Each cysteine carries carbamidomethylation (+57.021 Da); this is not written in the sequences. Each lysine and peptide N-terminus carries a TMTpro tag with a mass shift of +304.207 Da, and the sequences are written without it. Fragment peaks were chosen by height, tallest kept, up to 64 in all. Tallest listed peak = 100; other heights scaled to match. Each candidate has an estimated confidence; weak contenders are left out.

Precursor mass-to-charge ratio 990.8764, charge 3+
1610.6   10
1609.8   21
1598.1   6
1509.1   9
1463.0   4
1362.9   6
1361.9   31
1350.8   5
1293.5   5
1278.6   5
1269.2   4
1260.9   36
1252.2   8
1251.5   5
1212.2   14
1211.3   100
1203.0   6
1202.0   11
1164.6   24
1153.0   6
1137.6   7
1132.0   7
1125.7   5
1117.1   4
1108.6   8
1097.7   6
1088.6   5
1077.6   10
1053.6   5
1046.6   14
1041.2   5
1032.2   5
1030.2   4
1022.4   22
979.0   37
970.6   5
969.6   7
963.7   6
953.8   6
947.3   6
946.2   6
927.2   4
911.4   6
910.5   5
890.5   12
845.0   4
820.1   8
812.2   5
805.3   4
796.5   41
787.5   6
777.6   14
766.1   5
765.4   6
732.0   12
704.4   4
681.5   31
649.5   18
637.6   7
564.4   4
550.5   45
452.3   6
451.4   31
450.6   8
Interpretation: IELCSGLSEGGTTPSMGVLQVVK
P(correct): 99%
Could also be: none close
Chemical formula: C116[13C]14H222N28[15N]4O41S2 | Theoretical neutral mass: 2969.6063 Da | Precursor mass error: +0.4 ppm | Intensity explained: 65% | Bond coverage: 13 of 22 | Precursor neutral mass: 2969.607 Da
Marked peaks:
1610.6   10 n/a
1609.8   21 b13
1598.1   6 n/a
1509.1   9 b12
1463.0   4 y11
1362.9   6 y10 isotope
1361.9   31 y10
1350.8   5 b10
1293.5   5 b9
1278.6   5 n/a
1269.2   4 n/a
1260.9   36 b22²⁺
1252.2   8 n/a
1251.5   5 n/a
1212.2   14 n/a
1211.3   100 b21²⁺
1203.0   6 n/a
1202.0   11 b21-H2O²⁺
1164.6   24 b8
1153.0   6 n/a
1137.6   7 n/a
1132.0   7 n/a
1125.7   5 n/a
1117.1   4 n/a
1108.6   8 n/a
1097.7   6 b19²⁺
1088.6   5 n/a
1077.6   10 b7
1053.6   5 n/a
1046.6   14 y7
1041.2   5 b18²⁺
1032.2   5 n/a
1030.2   4 n/a
1022.4   22 n/a
979.0   37 n/a
970.6   5 n/a
969.6   7 n/a
963.7   6 n/a
953.8   6 n/a
947.3   6 n/a
946.2   6 n/a
927.2   4 n/a
911.4   6 n/a
910.5   5 n/a
890.5   12 y5
845.0   4 b14-H2O²⁺
820.1   8 n/a
812.2   5 n/a
805.3   4 n/a
796.5   41 b13-H2O²⁺
787.5   6 n/a
777.6   14 y4
766.1   5 n/a
765.4   6 n/a
732.0   12 y11²⁺
704.4   4 b11²⁺
681.5   31 y10²⁺
649.5   18 y3
637.6   7 n/a
564.4   4 n/a
550.5   45 y2
452.3   6 y1 isotope
451.4   31 y1
450.6   8 n/a

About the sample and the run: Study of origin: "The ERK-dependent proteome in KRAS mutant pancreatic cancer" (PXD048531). The biological source of the sample is Homo sapiens. Conditions of this sample: material: cultured cells; health: pancreatic ductal adenocarcinoma (KRAS mutant); extract: total peptides (global proteome); multiplexed conditions: SCH772984 1 uM vs vehicle (DMSO), 1 h and 24 h; fraction: 15. Digestion: trypsin. Run on Orbitrap Fusion Lumos, fragmented with CID. Fragment masses are of low resolution, good to about 0.5 m/z.